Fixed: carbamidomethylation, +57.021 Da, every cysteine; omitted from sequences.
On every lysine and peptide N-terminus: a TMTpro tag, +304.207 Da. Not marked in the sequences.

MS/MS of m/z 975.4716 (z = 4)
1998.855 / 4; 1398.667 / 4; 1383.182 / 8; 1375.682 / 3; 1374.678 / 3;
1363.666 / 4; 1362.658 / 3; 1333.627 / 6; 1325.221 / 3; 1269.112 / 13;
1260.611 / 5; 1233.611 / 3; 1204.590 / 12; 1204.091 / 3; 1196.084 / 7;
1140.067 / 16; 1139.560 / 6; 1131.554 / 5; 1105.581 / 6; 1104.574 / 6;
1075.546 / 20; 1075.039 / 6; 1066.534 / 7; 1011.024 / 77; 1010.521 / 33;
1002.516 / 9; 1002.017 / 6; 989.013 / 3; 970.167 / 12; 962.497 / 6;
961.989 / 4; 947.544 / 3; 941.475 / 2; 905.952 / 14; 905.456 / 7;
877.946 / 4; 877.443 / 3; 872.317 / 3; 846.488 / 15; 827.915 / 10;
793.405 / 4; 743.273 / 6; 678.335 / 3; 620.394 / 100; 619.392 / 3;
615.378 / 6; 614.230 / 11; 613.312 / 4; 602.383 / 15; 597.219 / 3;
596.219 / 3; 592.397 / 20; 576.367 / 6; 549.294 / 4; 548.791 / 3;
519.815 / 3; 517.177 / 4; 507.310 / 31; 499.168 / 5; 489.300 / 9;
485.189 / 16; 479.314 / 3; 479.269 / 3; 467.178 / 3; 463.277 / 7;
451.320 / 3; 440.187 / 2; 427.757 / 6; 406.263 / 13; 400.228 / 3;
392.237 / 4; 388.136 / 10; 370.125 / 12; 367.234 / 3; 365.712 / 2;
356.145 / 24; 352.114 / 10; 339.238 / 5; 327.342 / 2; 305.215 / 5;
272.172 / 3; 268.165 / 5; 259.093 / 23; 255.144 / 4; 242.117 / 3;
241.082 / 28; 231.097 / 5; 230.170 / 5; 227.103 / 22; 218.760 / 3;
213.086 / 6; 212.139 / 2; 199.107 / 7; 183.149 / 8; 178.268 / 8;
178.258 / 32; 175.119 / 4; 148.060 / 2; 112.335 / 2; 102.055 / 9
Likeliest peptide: TTIPEEEEEEEEEPIGVAVEEERFHQQ(+0.98)GAPR - toss-up, 45% or TTIPEEEEEEEEEPIGVAVEEERFHQ(+0.98)QGAPR - long shot, 35%
The fragments leave the site open.
Protein: Lamin-B1 (Lmnb1, P14733)
Protein's organism: Mus musculus
Annotation (top candidate): imm. E at 102.055 | y1 at 175.119 | internal PE at 227.103 | internal EE-CO at 231.097 | internal EE-H2O at 241.082 | y2-NH3 at 255.144 | internal EE at 259.093 | internal PIG at 268.165 | y2 at 272.172 | whole tag at 305.215 | internal PEE at 356.145 | internal PIGV at 367.234 | internal EEE-H2O at 370.125 | internal EEE at 388.136 | y4 at 400.228 | b1 at 406.263 | a2 at 479.314 | internal PEEE at 485.189 | b2-H2O at 489.300 | b2 at 507.310 | y9 2+ at 549.294 | a3 at 592.397 | b3-H2O at 602.383 | b3 at 620.394 | y11 2+ at 678.335 | y14 2+ at 827.915 | b5 at 846.488 | y15 2+ at 877.443 | y15 2+ 13C at 877.946 | y16 2+ at 905.952 | y8 at 941.475 | y17 2+ at 962.497 | y18-H2O 2+ at 1002.017 | y18-NH3 2+ at 1002.516 | y18 2+ at 1011.024 | y19-H2O 2+ at 1066.534 | y19 2+ at 1075.546 | b7 at 1104.574 | b7 13C at 1105.581 | y20-NH3 2+ at 1131.554 | y20 2+ at 1140.067 | y21-NH3 2+ at 1196.084 | y21 2+ at 1204.590 | b8 at 1233.611 | y22-NH3 2+ at 1260.611 | y22 2+ at 1269.112 | y23 2+ at 1333.627 | b9 at 1362.658 | b9 13C at 1363.666

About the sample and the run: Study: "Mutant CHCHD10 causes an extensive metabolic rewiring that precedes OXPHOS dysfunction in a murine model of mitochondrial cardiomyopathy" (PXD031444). The sample material stems from Mus musculus. Experimental condition: material: heart. Protein digestion was performed with trypsin. For these measurements the instrument was Orbitrap Fusion Lumos and fragmentation was done by HCD.